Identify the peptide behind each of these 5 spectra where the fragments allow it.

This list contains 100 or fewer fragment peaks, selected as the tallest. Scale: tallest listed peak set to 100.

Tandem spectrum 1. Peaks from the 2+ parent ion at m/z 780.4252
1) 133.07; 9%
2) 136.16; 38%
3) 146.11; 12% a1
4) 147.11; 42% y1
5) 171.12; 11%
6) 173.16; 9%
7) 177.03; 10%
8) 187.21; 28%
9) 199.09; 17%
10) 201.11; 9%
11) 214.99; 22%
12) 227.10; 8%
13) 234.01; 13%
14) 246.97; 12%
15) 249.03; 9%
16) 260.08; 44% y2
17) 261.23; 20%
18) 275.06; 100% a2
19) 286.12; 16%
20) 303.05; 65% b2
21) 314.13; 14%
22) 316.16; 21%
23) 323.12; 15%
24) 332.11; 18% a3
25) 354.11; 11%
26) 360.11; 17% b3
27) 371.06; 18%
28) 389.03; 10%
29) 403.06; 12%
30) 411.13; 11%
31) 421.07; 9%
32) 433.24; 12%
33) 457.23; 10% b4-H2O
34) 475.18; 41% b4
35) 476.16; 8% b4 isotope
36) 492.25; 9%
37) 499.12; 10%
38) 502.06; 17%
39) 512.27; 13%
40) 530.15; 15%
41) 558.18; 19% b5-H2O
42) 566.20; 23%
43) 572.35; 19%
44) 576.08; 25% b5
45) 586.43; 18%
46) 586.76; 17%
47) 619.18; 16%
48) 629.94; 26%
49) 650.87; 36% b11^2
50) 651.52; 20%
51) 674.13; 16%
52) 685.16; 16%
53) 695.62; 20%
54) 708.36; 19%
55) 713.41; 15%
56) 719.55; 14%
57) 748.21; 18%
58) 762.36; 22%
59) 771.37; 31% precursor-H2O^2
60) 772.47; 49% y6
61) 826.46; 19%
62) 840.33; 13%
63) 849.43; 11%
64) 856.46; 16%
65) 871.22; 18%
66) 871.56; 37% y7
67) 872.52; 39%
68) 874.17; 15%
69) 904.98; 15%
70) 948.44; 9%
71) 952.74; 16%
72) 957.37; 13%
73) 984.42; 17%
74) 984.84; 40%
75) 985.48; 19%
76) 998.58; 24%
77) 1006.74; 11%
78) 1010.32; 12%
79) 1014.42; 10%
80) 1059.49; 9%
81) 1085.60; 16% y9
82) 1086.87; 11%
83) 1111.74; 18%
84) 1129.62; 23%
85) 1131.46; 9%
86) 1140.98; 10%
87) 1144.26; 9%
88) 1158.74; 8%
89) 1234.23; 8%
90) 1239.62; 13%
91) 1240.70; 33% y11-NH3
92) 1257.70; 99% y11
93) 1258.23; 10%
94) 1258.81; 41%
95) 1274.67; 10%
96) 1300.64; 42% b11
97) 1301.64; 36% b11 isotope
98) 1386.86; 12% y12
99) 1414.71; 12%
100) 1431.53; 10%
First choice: [Delta:H(2)C(2)]-FEGDTLVNRIELK (confidence 0.85)
Mass error: +0.2 ppm
Intensity explained: 39%

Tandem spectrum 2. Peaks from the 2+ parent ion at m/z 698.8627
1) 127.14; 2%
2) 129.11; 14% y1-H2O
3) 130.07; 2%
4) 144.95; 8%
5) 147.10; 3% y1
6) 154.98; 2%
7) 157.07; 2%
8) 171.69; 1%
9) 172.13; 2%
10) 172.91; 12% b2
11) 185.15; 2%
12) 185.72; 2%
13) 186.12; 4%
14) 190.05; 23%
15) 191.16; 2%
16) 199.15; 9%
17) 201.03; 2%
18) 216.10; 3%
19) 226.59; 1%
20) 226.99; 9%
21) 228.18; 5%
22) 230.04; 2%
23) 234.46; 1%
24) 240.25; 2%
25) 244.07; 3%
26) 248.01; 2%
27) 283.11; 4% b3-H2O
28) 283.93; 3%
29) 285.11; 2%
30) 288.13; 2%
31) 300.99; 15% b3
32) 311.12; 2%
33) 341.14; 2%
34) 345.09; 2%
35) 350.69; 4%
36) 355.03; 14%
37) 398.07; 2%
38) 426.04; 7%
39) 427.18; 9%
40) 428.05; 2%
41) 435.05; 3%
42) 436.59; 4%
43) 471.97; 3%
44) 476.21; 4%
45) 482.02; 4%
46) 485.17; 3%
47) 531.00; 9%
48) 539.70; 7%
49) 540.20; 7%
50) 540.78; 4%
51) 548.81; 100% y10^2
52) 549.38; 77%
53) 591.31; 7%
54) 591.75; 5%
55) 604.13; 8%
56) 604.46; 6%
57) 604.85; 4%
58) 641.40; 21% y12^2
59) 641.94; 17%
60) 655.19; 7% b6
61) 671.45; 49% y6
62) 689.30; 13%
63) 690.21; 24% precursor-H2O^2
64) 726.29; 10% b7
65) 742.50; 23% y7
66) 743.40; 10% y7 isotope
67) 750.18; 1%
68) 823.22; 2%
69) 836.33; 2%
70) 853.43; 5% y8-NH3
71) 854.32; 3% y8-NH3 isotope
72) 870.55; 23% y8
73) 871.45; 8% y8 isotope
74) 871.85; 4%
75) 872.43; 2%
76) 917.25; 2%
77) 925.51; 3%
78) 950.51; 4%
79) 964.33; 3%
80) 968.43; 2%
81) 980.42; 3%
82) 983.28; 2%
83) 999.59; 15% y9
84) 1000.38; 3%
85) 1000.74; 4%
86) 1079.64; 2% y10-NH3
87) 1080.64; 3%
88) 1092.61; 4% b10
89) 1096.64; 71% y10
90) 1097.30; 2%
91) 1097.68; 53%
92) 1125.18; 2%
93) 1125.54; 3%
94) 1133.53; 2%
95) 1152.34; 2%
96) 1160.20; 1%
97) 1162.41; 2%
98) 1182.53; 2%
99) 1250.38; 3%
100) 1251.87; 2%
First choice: N[Deamidated]GQPEQAPLRGTK (confidence 0.90); else NGQ[Deamidated]PEQAPLRGTK (confidence 0.05)
Too few site-determining ions to place the modification firmly.
Chemical formula: C58H97N19O21
Mass error: +0.1 ppm
Intensity explained: 49%

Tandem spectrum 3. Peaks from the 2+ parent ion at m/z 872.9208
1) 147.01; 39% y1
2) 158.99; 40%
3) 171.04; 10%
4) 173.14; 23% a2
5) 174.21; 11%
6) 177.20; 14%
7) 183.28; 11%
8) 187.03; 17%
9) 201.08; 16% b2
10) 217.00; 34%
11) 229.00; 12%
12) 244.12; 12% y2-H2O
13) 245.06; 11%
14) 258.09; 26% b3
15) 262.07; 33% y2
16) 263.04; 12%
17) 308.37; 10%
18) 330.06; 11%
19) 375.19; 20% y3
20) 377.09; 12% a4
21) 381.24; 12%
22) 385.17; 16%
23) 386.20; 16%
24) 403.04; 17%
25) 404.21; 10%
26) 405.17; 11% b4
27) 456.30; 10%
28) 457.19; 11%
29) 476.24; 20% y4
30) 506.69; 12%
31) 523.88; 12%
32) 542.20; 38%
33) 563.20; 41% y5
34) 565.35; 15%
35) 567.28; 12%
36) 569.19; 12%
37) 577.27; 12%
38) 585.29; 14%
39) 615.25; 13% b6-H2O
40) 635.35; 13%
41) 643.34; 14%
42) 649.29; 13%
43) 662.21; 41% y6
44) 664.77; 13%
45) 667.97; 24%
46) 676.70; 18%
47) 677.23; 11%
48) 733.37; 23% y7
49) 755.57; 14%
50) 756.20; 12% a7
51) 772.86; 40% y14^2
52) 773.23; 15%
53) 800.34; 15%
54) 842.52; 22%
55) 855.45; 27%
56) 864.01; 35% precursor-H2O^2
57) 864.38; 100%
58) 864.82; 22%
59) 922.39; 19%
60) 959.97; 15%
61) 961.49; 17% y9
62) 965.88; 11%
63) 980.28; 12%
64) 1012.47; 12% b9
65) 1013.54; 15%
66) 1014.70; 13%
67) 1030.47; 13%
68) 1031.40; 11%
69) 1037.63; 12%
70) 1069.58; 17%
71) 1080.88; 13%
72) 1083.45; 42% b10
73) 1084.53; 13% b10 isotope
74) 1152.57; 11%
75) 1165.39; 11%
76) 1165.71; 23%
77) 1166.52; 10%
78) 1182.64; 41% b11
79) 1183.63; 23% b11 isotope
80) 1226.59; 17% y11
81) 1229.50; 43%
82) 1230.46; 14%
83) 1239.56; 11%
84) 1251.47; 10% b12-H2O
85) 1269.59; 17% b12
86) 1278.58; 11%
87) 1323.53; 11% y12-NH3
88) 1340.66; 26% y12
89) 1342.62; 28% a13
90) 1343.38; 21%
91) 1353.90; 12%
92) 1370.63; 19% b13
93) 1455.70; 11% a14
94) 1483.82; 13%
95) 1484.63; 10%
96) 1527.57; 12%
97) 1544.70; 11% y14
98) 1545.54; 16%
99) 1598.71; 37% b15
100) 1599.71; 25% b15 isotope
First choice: SLGFNNEVEAVSTLDK + a sodium ion in place of a proton (+21.982 Da) (site open) (confidence 0.90)

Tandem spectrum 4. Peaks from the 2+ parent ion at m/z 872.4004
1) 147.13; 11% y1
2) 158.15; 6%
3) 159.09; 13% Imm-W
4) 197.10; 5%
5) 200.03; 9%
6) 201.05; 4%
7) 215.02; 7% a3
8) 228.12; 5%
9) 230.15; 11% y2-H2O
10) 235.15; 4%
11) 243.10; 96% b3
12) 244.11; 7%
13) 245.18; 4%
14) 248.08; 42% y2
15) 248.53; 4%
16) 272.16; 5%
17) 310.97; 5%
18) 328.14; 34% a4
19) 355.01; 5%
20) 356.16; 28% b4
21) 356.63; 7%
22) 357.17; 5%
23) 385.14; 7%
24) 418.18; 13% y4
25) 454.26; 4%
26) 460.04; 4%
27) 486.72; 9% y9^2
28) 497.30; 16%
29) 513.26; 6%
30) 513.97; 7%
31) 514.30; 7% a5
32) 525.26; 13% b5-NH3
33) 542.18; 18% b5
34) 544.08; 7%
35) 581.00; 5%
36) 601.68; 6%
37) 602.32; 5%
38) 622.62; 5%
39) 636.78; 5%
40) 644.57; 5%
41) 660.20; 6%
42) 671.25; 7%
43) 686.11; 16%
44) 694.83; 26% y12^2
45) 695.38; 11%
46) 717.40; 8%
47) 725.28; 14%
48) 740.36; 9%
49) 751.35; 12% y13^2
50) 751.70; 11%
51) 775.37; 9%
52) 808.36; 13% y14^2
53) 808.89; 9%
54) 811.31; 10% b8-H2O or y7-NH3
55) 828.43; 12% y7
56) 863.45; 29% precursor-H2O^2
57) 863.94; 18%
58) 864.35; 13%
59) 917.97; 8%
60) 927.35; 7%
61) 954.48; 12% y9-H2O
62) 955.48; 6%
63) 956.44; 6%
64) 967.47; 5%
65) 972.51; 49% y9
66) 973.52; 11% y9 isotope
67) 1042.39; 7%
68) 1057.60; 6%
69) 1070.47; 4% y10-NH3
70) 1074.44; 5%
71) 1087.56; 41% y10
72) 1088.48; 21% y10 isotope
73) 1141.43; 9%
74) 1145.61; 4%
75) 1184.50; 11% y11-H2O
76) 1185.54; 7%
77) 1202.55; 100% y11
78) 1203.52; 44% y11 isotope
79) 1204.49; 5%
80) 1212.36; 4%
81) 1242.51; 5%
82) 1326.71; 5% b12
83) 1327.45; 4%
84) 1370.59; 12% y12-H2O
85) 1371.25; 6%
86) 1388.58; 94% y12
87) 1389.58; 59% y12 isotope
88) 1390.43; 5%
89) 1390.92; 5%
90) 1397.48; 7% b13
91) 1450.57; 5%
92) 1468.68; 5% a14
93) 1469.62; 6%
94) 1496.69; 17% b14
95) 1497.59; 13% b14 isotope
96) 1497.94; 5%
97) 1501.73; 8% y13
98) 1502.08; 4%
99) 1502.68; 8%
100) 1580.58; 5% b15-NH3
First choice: GANLWDDGSTH[Carbamidomethyl]DAVTK (confidence 0.55); else GANLWDDGSTHD[Carbamidomethyl]AVTK (confidence 0.10)
Too few site-determining ions to place the modification firmly.

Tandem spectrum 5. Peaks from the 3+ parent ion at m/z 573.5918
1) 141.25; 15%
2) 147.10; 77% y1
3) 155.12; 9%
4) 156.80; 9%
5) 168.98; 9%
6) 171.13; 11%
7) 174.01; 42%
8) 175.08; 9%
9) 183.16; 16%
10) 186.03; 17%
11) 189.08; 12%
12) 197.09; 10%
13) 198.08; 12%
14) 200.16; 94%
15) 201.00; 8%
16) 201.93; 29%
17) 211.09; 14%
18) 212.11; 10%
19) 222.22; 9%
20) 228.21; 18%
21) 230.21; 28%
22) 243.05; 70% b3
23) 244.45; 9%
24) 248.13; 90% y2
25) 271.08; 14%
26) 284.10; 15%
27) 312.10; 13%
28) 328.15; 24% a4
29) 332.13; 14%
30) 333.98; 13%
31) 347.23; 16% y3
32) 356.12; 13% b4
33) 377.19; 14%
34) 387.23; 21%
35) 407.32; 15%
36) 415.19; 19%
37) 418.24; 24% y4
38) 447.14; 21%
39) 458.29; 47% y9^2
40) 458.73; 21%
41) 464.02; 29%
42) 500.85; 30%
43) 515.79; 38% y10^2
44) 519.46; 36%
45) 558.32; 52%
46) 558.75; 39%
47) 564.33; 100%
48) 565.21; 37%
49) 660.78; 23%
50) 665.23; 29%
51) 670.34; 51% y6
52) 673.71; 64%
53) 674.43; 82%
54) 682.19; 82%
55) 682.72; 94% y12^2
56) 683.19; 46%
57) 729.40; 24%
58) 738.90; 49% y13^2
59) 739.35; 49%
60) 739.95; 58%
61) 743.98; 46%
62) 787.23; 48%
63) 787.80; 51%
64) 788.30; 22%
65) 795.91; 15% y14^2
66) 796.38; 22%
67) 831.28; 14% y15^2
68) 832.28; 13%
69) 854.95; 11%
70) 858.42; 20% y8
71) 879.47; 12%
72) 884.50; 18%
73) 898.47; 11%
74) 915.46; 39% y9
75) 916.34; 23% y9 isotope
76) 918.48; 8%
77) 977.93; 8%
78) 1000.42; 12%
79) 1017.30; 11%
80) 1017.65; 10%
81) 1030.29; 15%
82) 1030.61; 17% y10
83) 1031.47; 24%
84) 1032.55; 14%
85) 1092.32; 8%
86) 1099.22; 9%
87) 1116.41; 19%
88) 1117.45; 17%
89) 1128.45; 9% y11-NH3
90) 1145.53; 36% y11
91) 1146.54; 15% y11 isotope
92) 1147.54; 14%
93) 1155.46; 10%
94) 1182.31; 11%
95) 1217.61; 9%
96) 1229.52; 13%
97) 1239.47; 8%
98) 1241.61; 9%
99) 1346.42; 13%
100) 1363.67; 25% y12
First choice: GANLW[Dioxidation]DDGSTHDAVTK (confidence 0.90)
Chemical formula: C71H107N21O29
Mass error: -0.5 ppm
Intensity explained: 30%

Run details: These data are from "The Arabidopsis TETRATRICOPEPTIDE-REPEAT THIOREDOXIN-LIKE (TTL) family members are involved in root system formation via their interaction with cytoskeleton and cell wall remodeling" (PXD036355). organism=Arabidopsis thaliana. Protein digestion was performed with trypsin. Instrument: Orbitrap Fusion. MS2 resolution: low (0.5 m/z tolerance).